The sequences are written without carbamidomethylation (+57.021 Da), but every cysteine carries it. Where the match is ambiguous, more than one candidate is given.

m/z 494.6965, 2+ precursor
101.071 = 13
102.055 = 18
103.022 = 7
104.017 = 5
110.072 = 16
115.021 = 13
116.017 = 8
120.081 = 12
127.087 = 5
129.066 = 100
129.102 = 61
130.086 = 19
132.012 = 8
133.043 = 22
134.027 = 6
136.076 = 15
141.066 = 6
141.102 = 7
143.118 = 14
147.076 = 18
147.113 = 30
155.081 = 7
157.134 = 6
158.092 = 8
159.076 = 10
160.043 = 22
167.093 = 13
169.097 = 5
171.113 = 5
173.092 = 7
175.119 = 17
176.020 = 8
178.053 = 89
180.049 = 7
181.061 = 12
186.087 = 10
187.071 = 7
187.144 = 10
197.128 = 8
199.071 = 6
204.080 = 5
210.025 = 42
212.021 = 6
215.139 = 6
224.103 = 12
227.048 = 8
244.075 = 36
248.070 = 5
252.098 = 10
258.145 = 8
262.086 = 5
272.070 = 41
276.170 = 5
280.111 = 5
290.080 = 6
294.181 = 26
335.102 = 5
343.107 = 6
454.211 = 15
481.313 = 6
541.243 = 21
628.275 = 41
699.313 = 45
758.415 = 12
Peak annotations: 102.055 a1 | 120.081 imm(F) | 129.102 y1-H2O | 130.086 y1-NH3 | 133.043 imm(C(cam)) | 147.113 y1 | 262.086 a2 | 272.070 b2-H2O | 276.170 y2-H2O | 290.080 b2 | 294.181 y2 | 335.102 int. SSC | 343.107 b3-H2O | 454.211 y3 | 541.243 y4 | 628.275 y5 | 699.313 y6
What it could be:
#1 ECASSCFK	confident
Intensity explained: 36%
Bonds covered: 6 of 7

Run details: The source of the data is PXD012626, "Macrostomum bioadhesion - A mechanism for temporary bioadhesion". The sample is from Macrostomum lignano. Digested with trypsin. Mass spectrometer: Q Exactive. Fragmentation method: HCD.